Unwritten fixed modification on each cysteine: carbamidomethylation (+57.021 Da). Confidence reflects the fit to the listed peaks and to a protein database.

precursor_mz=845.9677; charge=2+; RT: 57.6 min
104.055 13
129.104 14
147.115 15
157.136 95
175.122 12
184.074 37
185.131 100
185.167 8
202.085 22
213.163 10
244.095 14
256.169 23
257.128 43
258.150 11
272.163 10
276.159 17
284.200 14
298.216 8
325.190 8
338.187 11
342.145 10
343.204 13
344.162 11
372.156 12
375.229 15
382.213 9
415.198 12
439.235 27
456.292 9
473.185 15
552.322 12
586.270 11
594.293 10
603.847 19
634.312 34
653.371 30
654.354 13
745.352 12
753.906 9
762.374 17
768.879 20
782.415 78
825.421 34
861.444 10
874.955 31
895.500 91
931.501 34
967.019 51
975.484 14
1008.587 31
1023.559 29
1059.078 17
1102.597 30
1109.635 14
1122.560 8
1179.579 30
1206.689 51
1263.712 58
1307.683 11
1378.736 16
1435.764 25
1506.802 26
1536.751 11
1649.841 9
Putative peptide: AIAGDGPTLIETLTYR [very high]
Modified residues: none
Calculated monoisotopic mass: 1689.8938 Da
Bond coverage: 14 of 15
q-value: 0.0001
Neutral mass: 1689.921 Da
Residues the ladder does not order: A1-I2
Assigned peaks:
157.136	a2
175.122	y1
185.131	b2
244.095	int(AGD)
256.169	b3
338.187	y2
439.235	y3
552.322	y4
603.847	y10++
653.371	y5
753.906	y14++
782.415	y6
895.500	y7
1008.587	y8
1109.635	y9
1206.689	y10
1263.712	y11
1378.736	y12
1435.764	y13
1506.802	y14
Likely also present: GSGMSALALVLNDKGFNVQGSDVEK (3+), giving y1 147.115, b3 202.085, y2 276.159, y3 375.229, y6 634.312, y7 762.374, y8 861.444, y9 975.484, y10 1122.560, y11 1179.579, y12 1307.683, y14 1536.751, y15 1649.841

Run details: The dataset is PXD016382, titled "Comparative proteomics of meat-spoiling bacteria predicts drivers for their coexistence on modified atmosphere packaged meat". The sample: material: bacterial cells; medium: meat simulation medium; time: exponential growth phase. Digestion of the proteins employed trypsin. Setup: Q Exactive HF-X, HCD.